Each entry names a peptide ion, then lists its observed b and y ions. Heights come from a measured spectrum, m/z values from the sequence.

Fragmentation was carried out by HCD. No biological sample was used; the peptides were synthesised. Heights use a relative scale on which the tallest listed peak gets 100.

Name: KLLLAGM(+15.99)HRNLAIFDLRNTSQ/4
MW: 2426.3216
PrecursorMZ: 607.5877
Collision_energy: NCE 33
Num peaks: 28
147.076 100 y1
234.108 18 y2
242.186 8 b2
355.270 7 b3
384.222 5 b10³⁺
421.917 17 b11³⁺
445.596 18 b12³⁺
468.354 6 b4
483.290 1 b13³⁺
518.808 1 b9²⁺
539.392 4 b5
570.656 2 b15³⁺
575.829 6 b10²⁺
605.300 11 y5
608.350 9 b16³⁺
632.371 15 b11²⁺
660.384 5 b17³⁺
667.890 59 b12²⁺
698.398 2 b18³⁺
718.384 17 y6
724.432 20 b13²⁺
732.081 5 b19³⁺
761.091 9 b20³⁺
774.418 1 y13²⁺
833.411 17 y7
855.480 9 b15²⁺
980.480 13 y8
1093.564 3 y9

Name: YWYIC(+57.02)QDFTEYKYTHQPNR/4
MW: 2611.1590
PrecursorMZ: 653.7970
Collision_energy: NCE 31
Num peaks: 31
175.119 16 y1
289.162 4 y2
326.170 7 y5²⁺
350.150 100 b2
386.215 51 y3
458.225 10 y7²⁺
513.213 28 b3
514.273 23 y4
522.273 13 y8²⁺
528.592 3 y12³⁺
603.804 24 y9²⁺
626.297 12 b4
651.332 19 y5
662.964 33 y15³⁺
668.326 17 y10²⁺
700.658 12 y16³⁺
718.849 37 y11²⁺
752.380 29 y6
755.013 12 y17³⁺
792.384 38 y12²⁺
849.897 44 y13²⁺
913.926 31 y14²⁺
915.443 40 y7
930.901 3 b13²⁺
993.942 83 y15²⁺
1043.538 14 y8
1050.484 12 y16²⁺
1132.016 4 y17²⁺
1206.601 5 y9
1335.644 5 y10
1436.692 4 y11

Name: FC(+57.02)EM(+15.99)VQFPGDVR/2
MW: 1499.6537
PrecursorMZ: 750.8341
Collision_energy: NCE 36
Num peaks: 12
175.119 31 y1
274.187 100 y2
308.106 20 b2
437.149 14 b3
446.236 2 y4
543.289 64 y5
584.184 12 b4
690.357 39 y6
818.416 35 y7
917.484 28 y8
1064.519 6 y9
1193.562 2 y10

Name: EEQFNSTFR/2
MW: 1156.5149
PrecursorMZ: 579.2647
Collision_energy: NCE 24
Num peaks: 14
175.119 14 y1
259.092 18 b2
312.659 1 y5²⁺
322.187 24 y2
386.193 3 y6²⁺
387.151 15 b3
423.235 29 y3
450.222 29 y7²⁺
510.267 70 y4
514.743 2 y8²⁺
534.219 3 b4
624.310 100 y5
771.378 91 y6
899.437 39 y7

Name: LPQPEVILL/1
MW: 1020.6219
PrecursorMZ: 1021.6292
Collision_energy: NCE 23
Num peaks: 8
339.203 6 b3
565.298 9 b5
664.366 59 b6
683.434 48 y6
777.451 100 b7
811.492 12 y7
890.535 88 b8
908.545 10 y8

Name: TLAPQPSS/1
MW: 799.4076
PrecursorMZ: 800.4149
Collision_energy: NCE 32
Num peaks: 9
193.082 5 y2
215.139 11 b2
286.176 8 b3
290.135 100 y3
383.229 3 b4
418.193 4 y4
511.287 5 b5
515.246 39 y5
586.283 10 y6

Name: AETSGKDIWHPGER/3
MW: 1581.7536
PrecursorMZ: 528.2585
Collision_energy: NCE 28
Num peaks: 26
175.119 7 y1
201.087 36 b2
229.622 10 y4²⁺
298.151 15 y5²⁺
302.135 6 b3
361.183 4 y3
391.191 3 y6²⁺
447.733 10 y7²⁺
458.236 100 y4
505.246 8 y8²⁺
563.270 20 b10²⁺
569.294 3 y9²⁺
595.295 20 y5
597.804 21 y10²⁺
611.796 1 b11²⁺
641.320 33 y11²⁺
689.310 7 b7
691.844 80 y12²⁺
704.828 3 b13²⁺
756.365 5 y13²⁺
781.374 8 y6
802.394 6 b8
894.458 3 y7
988.473 10 b9
1009.485 4 y8
1125.532 2 b10

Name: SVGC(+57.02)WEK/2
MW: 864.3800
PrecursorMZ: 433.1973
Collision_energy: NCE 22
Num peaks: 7
147.113 1 y1
187.108 22 b2
389.681 3 y6²⁺
462.235 2 y3
622.265 2 y4
679.287 100 y5
778.355 2 y6